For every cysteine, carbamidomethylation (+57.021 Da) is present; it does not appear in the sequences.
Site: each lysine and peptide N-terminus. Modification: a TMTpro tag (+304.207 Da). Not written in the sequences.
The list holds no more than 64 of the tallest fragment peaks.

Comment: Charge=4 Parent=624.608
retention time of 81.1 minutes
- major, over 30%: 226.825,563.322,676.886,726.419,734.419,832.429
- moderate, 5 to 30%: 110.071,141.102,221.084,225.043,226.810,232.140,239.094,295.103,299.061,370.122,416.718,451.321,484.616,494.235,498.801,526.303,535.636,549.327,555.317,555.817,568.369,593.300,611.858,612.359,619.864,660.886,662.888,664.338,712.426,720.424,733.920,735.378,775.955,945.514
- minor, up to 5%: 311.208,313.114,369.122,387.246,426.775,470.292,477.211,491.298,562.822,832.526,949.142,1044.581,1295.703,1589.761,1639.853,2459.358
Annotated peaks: 676.886: b7 2+, 832.429: y8, 726.419: b8 2+, 563.322: b5 2+, 619.864: b6 2+, 775.955: b9 2+, 232.140: y2, 416.718: y8 2+, 664.338: y6, 735.378: y7, 498.801: b4 2+, 945.514: y9, 593.300: y5, 494.235: y4, 426.775: b2 2+, 470.292: b3 2+, 477.211: y4-NH3, 1044.581: y10
Proposed peptides:
* DKSGEINVVIPAAVFDGR, 99%
Elemental formula: C99[13C]14H185N25[15N]4O33
Calculated mass: 2494.4041 Da
Explained intensity: 53%
Bonds covered: 14 of 17
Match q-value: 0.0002
Precursor neutral mass: 2494.403 Da
Stretches of unproven order: D1-K2, F15-D16, G17-R18

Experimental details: Digestion was done with trypsin. For these measurements the instrument was Orbitrap Fusion Lumos.